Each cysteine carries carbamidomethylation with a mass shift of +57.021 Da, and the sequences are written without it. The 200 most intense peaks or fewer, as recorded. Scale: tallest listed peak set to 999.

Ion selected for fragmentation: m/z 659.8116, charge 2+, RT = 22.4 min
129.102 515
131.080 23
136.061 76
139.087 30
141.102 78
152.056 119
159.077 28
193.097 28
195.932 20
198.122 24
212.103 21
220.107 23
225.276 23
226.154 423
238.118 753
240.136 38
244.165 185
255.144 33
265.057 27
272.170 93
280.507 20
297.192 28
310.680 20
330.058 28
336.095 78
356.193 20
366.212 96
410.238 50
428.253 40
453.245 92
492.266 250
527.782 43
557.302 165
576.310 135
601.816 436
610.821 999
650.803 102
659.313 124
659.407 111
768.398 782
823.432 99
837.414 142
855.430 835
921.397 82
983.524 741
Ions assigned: 212.103 [int(PN)], 238.118 [b(3)-H3PO4], 255.144 [y(2)-NH3], 265.057 [b(2)], 272.170 [y(2)], 297.192 [int(PAK)], 336.095 [b(3)], 356.193 [y(3)-NH3], 366.212 [b(4)-H3PO4], 453.245 [b(5)-H3PO4], 492.266 [y(9)^2], 527.782 [y(10)^2], 557.302 [y(5)], 576.310 [y(11)^2], 610.821 [precursor-H3PO4^2], 650.803 [precursor-H2O^2], 768.398 [y(7)], 837.414 [y(8)-H2O], 855.430 [y(8)], 983.524 [y(9)]
What it could be:
#1 S(ph)PAKSPNPSTPR (confidence 99%)
Modifications: phosphorylation on S1 | Elemental formula: C52H88N17O21P | Calculated mass: 1317.6078 Da | Matched intensity: 67% | Cleavages seen: 7 of 11 | From protein: Ribosomal L1 domain-containing protein 1 (RSL1D1, O76021)

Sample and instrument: The sample was taken from Homo sapiens. Recorded for this sample: material: cancer cell line. Digested with trypsin. MS instrument: Q Exactive Plus.